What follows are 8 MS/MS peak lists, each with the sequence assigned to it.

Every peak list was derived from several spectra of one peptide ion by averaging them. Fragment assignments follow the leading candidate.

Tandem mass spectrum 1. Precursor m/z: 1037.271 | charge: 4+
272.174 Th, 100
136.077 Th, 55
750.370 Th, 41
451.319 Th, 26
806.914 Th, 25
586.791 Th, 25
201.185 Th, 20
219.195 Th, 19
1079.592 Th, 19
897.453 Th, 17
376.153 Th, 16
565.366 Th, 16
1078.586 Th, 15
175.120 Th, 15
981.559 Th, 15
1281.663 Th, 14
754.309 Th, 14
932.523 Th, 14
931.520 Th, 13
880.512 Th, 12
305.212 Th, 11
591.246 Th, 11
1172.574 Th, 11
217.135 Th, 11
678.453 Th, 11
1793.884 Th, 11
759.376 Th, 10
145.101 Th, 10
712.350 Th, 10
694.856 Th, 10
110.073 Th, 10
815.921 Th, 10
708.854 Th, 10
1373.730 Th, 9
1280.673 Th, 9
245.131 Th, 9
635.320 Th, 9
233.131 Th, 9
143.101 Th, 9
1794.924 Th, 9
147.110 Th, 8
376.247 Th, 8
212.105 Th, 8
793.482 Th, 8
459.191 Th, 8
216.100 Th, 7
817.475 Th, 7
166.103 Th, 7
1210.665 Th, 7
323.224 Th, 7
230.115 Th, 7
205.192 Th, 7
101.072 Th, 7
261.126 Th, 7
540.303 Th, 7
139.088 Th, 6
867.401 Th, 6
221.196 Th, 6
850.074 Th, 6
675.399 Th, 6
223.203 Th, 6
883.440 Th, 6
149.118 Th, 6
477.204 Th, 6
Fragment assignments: 451.319 is y(1) +K[+304.2054]; 565.366 is y(2) +N; 678.453 is y(3) +L; 793.482 is y(4) +D; 880.512 is y(5) +S; 981.559 is y(6) +T; 1210.665 is y(8) +TQ; 1373.730 is y(9) +Y; 1172.574 is b(7); 586.791 is b(7)²⁺; 635.320 is b(8)²⁺ +P; 708.854 is b(9)²⁺ +F; 759.376 is b(10)²⁺ +T; 815.921 is b(11)²⁺ +L; 1793.884 is b(12) +Y; 897.453 is b(12)²⁺; 750.370 is b(10)-H2O²⁺; 806.914 is b(11)-H2O²⁺; 376.153 is PYD internal; 477.204 is PYDT internal; 591.246 is PYDTN internal; 754.309 is PYDTNY internal; 101.072 is imm. Q; 110.073 is imm. H; 136.077 is imm. Y; 305.212 is cleaved tag
Rank 1: [+304.2054]-MLQEHDNPFTLYPYDTNYLIYTQTSDLNK[+304.2054]
Probability: 0.99
Other possibilities: nothing close
Matched intensity: 47% | Order not fixed by the main ion series: M1-N7, P13-I20, T22-Q23

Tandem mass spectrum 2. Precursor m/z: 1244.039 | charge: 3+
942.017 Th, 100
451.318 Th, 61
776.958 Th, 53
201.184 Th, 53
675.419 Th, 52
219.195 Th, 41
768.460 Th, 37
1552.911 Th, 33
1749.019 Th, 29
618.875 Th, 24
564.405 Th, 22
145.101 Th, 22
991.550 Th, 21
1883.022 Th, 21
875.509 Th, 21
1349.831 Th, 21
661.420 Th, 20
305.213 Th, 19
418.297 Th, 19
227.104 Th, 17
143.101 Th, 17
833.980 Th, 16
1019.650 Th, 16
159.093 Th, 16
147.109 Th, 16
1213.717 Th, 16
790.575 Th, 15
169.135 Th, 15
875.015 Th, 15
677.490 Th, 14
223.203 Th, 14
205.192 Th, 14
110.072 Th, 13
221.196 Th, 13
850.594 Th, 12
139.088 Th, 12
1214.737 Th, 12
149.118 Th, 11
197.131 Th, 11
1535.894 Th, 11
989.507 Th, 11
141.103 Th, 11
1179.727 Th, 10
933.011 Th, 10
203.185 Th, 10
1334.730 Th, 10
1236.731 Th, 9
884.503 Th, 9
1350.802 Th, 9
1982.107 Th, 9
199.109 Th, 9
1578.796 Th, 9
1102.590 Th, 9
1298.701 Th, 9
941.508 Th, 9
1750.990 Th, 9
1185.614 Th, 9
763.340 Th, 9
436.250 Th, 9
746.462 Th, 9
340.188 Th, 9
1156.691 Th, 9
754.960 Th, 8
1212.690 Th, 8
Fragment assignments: 451.318 is y(1) +K[+304.2054]; 564.405 is y(2) +I; 677.490 is y(3) +L; 790.575 is y(4) +L; 1019.650 is y(6) +ND; 1156.691 is y(7) +H; 1213.717 is y(8) +G; 1552.911 is y(11) +PEL; 776.958 is y(11)²⁺; 1749.019 is y(13) +PV; 875.015 is y(13)²⁺; 418.297 is b(1) +[+304.2054]-L; 850.594 is b(2) +K[+304.2054]; 1179.727 is b(5) +AEE; 1236.731 is b(6) +G; 618.875 is b(6)²⁺; 1349.831 is b(7) +I; 675.419 is b(7)²⁺; 1535.894 is b(8) +W; 768.460 is b(8)²⁺; 833.980 is b(9)²⁺ +M; 884.503 is b(10)²⁺ +T; 1883.022 is b(11) +D; 942.017 is b(11)²⁺; 1982.107 is b(12) +V; 991.550 is b(12)²⁺; 1750.990 is b(10)-NH3; 875.509 is b(10)-H2O²⁺; 933.011 is b(11)-H2O²⁺; 169.135 is VP-CO internal; 197.131 is VP internal; 199.109 is PE-CO internal; 227.104 is PE internal; 340.188 is PEL internal; 110.072 is imm. H; 159.093 is imm. W; 305.213 is cleaved tag; 1214.737 is y(8) M+1
Rank 1: [+304.2054]-LK[+304.2054]AEEGIWMTDVPVPELGHNDLLIK[+304.2054]
Probability: 0.99
Other possibilities: nothing close
Matched intensity: 69% | Order not fixed by the main ion series: A3-E5, P13-V14, P15-L17, N20-D21

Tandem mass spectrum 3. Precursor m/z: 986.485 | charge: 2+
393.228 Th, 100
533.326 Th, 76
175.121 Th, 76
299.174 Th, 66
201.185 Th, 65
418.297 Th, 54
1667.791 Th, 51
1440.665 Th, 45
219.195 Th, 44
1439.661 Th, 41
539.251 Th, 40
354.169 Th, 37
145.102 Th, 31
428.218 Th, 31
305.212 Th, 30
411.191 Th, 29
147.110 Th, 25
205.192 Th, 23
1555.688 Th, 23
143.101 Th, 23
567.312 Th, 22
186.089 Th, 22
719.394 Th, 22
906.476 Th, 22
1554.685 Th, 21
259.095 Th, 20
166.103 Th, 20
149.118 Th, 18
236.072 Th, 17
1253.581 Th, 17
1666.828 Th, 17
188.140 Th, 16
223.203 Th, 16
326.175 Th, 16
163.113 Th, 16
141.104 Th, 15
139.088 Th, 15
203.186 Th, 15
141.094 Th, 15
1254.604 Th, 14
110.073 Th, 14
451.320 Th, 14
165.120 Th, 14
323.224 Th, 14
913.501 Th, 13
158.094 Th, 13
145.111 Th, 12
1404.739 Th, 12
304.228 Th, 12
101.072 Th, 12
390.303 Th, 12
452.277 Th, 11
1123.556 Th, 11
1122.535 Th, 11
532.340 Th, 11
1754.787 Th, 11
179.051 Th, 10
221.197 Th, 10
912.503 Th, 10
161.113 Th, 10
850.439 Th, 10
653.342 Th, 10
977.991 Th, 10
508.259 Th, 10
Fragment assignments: 175.121 is y(1) +R; 393.228 is y(3) +AF; 508.259 is y(4) +D; 906.476 is y(8); 1122.535 is y(10) +SE; 1253.581 is y(11) +M; 1439.661 is y(13) +GE; 1554.685 is y(14) +D; 418.297 is b(1) +[+304.2054]-L; 533.326 is b(2) +D; 719.394 is b(4) +GE; 850.439 is b(5) +M; 1123.556 is b(8) +SEG; 158.094 is y(1)-NH3; 390.303 is a(1); 977.991 is precursor-NH3²⁺; 305.212 is cleaved tag; 1254.604 is y(11) M+1; 1440.665 is y(13) M+1; 1555.688 is y(14) M+1
Rank 1: [+304.2054]-LDGEMSEGELVDAFR
Probability: 0.99
Other possibilities: nothing close
Matched intensity: 40% | Order not fixed by the main ion series: G3-E4, S6-E7, E9-V11, A13-F14

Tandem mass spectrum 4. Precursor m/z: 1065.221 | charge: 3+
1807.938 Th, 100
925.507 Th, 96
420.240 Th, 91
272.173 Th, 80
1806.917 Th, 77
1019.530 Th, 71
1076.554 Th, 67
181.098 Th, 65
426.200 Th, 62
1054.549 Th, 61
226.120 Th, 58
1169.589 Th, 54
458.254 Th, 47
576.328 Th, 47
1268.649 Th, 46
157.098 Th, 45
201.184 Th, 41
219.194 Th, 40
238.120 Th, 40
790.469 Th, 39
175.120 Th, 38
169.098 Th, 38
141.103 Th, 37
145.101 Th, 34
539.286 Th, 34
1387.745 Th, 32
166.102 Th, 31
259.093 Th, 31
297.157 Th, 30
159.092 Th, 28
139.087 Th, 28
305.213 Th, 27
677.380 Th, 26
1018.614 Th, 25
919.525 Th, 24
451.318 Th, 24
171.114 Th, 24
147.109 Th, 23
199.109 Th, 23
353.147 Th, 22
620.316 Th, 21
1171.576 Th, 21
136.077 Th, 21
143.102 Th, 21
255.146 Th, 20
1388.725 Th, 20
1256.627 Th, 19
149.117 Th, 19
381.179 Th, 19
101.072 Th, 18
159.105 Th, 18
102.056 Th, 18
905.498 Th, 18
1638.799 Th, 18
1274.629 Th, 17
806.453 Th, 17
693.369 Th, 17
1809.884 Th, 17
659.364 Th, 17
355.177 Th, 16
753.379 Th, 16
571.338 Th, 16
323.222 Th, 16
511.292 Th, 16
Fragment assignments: 175.120 is y(1) +R; 272.173 is y(2) +P; 458.254 is y(3) +W; 571.338 is y(4) +L; 925.507 is y(7) +PAW; 1054.549 is y(8) +E; 1169.589 is y(9) +D; 1268.649 is y(10) +V; 1806.917 is y(16); 420.240 is b(1) +[+304.2054]-N[+0.9840]; 576.328 is b(3) +GV; 677.380 is b(4) +T; 790.469 is b(5) +L; 1019.530 is b(7) +ND; 1076.554 is b(8) +G; 1387.745 is b(11) +PTL; 255.146 is y(2)-NH3; 659.364 is b(4)-H2O; 1256.627 is b(10)-H2O; 141.103 is PA-CO internal; 157.098 is GV internal; 169.098 is PA internal; 171.114 is PT-CO internal; 181.098 is PT-H2O internal; 199.109 is PT internal; 226.120 is PAG internal; 297.157 is PAGA internal; 355.177 is PAW internal; 426.200 is PAGAE internal; 539.286 is PAGAEL internal; 102.056 is imm. E; 159.092 is imm. W; 305.213 is cleaved tag; 1807.938 is y(16) M+1
Rank 1: [+304.2054]-N[+0.9840]GVTLNDGPTLPAGAELVDEPAWLWPR
Probability: 0.99
Other possibilities: nothing close
Matched intensity: 69% | Order not fixed by the main ion series: G2-V3, N6-D7, P9-L11, P12-L17, P21-W23

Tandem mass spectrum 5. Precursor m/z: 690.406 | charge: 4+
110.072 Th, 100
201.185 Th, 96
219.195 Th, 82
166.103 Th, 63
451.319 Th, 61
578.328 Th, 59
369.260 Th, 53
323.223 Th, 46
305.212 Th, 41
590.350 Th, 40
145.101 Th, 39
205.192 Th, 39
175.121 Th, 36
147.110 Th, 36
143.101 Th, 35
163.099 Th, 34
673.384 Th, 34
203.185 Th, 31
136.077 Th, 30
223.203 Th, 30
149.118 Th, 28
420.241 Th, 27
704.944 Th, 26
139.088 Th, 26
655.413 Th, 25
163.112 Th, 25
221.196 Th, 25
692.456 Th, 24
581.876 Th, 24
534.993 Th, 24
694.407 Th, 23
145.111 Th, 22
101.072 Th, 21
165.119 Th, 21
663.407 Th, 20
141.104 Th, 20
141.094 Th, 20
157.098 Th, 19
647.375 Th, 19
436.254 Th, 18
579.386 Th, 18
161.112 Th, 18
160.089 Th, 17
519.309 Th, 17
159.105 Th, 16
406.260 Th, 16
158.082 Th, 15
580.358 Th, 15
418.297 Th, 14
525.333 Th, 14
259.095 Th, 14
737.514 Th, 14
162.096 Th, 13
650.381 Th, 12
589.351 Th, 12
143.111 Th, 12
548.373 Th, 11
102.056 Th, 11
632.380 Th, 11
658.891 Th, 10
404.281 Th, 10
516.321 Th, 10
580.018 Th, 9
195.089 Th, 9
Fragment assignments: 451.319 is y(1) +K[+304.2054]; 694.407 is y(4) +N[+0.9840]GA; 737.514 is b(1) +[+304.2054]-K[+304.2054]; 369.260 is b(1)²⁺; 525.333 is b(4)²⁺ +PTN; 581.876 is b(5)²⁺ +L; 655.413 is b(6)²⁺ +F; 704.944 is b(7)²⁺ +V; 534.993 is b(9)³⁺ +HG; 589.351 is b(10)³⁺ +Y; 110.072 is imm. H; 136.077 is imm. Y; 305.212 is cleaved tag
Rank 1: [+304.2054]-K[+304.2054]PTNLFVHGYVTVN[+0.9840]GAK[+304.2054]
Probability: 0.99
Other possibilities: nothing close
Matched intensity: 25% | Order not fixed by the main ion series: P2-N4, H8-G9, V11-V13, N14-A16

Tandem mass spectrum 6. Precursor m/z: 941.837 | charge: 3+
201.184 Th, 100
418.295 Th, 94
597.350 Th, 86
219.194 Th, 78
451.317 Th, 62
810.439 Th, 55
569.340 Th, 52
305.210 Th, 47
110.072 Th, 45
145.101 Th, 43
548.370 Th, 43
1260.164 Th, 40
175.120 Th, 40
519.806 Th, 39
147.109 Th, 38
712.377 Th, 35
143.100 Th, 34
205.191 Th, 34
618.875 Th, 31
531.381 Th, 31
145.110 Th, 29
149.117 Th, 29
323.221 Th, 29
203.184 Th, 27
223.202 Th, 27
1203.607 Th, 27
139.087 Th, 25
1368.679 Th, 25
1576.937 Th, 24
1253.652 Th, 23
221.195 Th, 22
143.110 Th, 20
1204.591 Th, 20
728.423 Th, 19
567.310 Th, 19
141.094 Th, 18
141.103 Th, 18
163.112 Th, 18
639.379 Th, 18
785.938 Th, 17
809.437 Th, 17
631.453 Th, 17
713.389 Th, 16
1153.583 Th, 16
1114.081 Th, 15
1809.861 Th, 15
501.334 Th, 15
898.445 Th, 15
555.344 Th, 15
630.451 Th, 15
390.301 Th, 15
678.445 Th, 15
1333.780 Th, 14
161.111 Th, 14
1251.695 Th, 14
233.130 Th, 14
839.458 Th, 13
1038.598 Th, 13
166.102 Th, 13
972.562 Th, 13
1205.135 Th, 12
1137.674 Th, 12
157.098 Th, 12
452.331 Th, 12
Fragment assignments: 175.120 is y(1) +R; 597.350 is y(5); 712.377 is y(6) +D; 898.445 is y(8) +AD; 1253.652 is y(11) +LLE; 1368.679 is y(12) +D; 1203.607 is y(21)²⁺; 418.295 is b(1) +[+304.2054]-L; 728.423 is b(10)²⁺; 785.938 is b(11)²⁺ +D; 1114.081 is b(17)²⁺; 501.334 is b(2)-H2O; 390.301 is a(1); 110.072 is imm. H; 305.210 is cleaved tag; 713.389 is y(6) M+1
Rank 1: [+304.2054]-LTIQVRPPMDDLLEADDHTIAR
Probability: 0.90
Other possibilities: nothing close
Matched intensity: 29% | Order not fixed by the main ion series: T2-D10, L12-E14, A15-D16, H18-A21

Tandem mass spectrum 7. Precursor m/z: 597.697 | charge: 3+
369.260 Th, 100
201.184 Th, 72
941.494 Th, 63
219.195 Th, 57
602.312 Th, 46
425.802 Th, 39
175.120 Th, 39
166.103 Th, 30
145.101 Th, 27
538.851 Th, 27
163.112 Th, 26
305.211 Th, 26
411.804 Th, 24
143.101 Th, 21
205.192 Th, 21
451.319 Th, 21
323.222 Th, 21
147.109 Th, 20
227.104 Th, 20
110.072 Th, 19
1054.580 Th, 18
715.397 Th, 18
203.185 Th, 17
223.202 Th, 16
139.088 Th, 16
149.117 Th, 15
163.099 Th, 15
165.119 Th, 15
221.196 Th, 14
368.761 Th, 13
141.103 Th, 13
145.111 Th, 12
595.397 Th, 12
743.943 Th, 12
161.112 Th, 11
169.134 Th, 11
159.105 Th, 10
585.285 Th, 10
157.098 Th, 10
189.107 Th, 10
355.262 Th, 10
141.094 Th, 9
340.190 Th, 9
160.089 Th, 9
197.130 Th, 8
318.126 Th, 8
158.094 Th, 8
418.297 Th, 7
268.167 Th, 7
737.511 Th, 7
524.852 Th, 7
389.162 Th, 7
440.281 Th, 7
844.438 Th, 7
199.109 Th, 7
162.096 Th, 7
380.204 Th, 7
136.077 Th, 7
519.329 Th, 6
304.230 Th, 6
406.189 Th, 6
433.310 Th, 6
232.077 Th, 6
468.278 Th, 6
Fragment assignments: 175.120 is y(1) +R; 406.189 is y(3) +AC[+57.0215]; 602.312 is y(5) +PV; 715.397 is y(6) +I; 844.438 is y(7) +E; 941.494 is y(8) +P; 1054.580 is y(9) +L; 737.511 is b(1) +[+304.2054]-K[+304.2054]; 369.260 is b(1)²⁺; 425.802 is b(2)²⁺ +L; 538.851 is b(4)²⁺ +PE; 595.397 is b(5)²⁺ +I; 158.094 is y(1)-NH3; 318.126 is y(2)-NH3; 389.162 is y(3)-NH3; 585.285 is y(5)-NH3; 268.167 is PVA internal; 340.190 is LPE internal; 305.211 is cleaved tag
Rank 1: [+304.2054]-K[+304.2054]LPEIPVAC[+57.0215]R
Probability: 0.99
Other possibilities: nothing close
Matched intensity: 39% | Order not fixed by the main ion series: P6-V7, A8-C9

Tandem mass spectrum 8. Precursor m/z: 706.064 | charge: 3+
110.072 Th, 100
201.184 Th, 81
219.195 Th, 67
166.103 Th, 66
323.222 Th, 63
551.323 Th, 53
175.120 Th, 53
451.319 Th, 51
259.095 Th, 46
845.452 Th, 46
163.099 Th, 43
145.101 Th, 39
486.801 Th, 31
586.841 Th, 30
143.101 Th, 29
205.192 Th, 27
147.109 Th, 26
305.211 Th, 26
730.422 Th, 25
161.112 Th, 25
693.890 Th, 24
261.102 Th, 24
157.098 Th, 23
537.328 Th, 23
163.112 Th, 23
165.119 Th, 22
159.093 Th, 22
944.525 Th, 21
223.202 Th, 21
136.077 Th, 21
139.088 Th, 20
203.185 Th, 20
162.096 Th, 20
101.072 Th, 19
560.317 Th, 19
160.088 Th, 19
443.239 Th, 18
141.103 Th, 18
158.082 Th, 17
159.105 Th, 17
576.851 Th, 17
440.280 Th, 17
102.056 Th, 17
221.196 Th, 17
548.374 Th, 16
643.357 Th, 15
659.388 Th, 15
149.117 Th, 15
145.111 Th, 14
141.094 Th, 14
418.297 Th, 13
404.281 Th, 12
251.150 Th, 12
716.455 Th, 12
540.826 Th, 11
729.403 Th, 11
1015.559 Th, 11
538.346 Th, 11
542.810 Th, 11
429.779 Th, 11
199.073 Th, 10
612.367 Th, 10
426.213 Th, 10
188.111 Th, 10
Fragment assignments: 175.120 is y(1) +R; 560.317 is y(5); 659.388 is y(6) +V; 730.422 is y(7) +A; 845.452 is y(8) +D; 944.525 is y(9) +V; 1015.559 is y(10) +A; 429.779 is b(5)²⁺; 486.801 is b(6)²⁺ +N; 551.323 is b(7)²⁺ +E; 586.841 is b(8)²⁺ +A; 693.890 is b(10)²⁺ +VD; 729.403 is b(11)²⁺ +A; 542.810 is b(7)-NH3²⁺; 101.072 is imm. Q; 102.056 is imm. E; 305.211 is cleaved tag
Rank 1: [+304.2054]-RVIGQNEAVDAVSNAIR
Probability: 0.99
Other possibilities: nothing close
Matched intensity: 26% | Order not fixed by the main ion series: R1-Q5, S13-I16

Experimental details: The sample under study is from Escherichia coli. Which fragmentation method? HCD.